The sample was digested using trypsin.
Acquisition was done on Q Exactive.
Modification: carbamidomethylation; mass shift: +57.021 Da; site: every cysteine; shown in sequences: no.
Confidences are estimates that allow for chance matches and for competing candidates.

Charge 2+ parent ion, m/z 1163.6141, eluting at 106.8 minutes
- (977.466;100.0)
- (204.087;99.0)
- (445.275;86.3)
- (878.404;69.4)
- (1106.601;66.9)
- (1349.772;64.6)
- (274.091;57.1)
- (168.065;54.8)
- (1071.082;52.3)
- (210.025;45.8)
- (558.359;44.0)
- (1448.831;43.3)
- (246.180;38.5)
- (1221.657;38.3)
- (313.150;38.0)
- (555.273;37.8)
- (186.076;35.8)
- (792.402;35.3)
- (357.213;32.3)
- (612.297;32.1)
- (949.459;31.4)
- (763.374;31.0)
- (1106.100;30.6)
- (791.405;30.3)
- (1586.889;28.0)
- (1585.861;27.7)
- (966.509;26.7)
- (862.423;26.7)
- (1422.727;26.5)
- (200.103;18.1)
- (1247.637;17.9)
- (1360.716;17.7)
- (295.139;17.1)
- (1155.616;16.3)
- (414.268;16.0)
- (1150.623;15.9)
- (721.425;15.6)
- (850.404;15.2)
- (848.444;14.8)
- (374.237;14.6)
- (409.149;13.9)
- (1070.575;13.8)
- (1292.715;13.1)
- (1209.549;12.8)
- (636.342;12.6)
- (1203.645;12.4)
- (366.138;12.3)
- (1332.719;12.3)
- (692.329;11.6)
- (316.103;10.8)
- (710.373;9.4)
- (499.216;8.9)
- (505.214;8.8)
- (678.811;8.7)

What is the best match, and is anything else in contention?
DAPSQLEHVKAALNMYIAQVK, probability 0.99

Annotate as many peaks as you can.
int(AQ) 200.103; y2 246.180; int(PSQ-18) 295.139; int(PSQ) 313.150; y3-17 357.213; y3 374.237; y4 445.275; b5 499.216; int(PSQLE) 555.273; y5 558.359; b6 612.297; int(PSQLEH) 692.329; y6 721.425; a8 850.404; b8 878.404; y8 966.509; b9 977.466; y19^2+ 1070.575; y20^2+ 1106.100; y20^2+ iso1 1106.601; y10 1150.623; y11 1221.657; b12 1247.637; y12-17 1332.719; y12 1349.772; b13 1360.716; y13 1448.831; y14 1585.861

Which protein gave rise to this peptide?
Apolipoprotein A-I (apoa1, P27007), residues 24 to 44 (other genes whose proteins hold it: 2).

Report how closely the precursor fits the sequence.
Calculated m/z: 1163.6148; error: -0.6 ppm.

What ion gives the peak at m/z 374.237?
m/z 374.237 is labelled y3, which refers to the last 3 residues (QVK), charge 1+.

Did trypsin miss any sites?
Total missed: 1 (after K10).